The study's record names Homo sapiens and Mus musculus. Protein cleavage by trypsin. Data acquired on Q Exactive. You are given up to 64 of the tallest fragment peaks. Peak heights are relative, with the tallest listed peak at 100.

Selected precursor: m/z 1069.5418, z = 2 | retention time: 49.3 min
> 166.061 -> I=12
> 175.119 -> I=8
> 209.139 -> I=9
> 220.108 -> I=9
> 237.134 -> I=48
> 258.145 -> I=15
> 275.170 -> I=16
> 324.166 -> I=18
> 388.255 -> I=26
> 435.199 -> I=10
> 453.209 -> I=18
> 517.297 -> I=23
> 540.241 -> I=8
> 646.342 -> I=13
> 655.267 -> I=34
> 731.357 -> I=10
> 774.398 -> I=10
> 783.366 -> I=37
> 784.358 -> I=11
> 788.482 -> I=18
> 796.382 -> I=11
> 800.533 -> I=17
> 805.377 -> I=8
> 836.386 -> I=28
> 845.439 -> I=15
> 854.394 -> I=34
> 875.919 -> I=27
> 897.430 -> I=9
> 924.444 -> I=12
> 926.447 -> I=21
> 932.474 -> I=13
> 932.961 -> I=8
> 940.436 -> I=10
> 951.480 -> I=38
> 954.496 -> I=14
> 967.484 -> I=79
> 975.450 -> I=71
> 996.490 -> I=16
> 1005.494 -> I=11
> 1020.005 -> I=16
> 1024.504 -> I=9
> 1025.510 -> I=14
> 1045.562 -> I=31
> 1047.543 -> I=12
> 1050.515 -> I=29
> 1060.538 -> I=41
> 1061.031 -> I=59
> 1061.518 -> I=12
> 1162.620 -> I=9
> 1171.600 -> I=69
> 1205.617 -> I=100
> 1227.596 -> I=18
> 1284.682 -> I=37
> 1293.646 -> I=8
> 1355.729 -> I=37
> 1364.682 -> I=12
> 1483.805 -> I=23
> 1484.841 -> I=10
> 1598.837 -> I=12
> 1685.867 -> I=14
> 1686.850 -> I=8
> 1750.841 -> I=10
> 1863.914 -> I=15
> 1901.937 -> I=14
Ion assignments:
275.170: y2+ +QK
388.255: y3+ +L
517.297: y4+ +E
646.342: y5+ +E
774.398: y6+ +Q
845.439: y7+ +A
1171.600: y10+ +TPQ
1284.682: y11+ +I
1355.729: y12+ +A
1483.805: y13+ +K
1598.837: y14+ +D
1685.867: y15+ +S
1901.937: y17+ +SE
951.480: y17++
1020.005: y18++ +H
237.134: b2+ +VH
324.166: b3+ +S
453.209: b4+ +E
540.241: b5+ +S
655.267: b6+ +D
783.366: b7+ +K
854.394: b8+ +A
967.484: b9+ +I
1293.646: b12+ +TPQ
1364.682: b13+ +A
1750.841: b16+ +QEE
875.919: b16++
1863.914: b17+ +L
996.490: b18++ +Q
258.145: y2-NH3+
435.199: b4-H2O+
836.386: b8-H2O+
1050.515: b10-H2O+
209.139: a2+
1060.538: p-H2O++
1061.031: p-NH3++
Proposed peptide: VHSESDKAITPQAQEELQK 0.99
Calculated mass: 2137.0651 Da; Backbone bonds with an ion: 16 of 18; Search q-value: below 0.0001; Taxon: Homo sapiens; Order not fixed by the main ion series: T10-Q12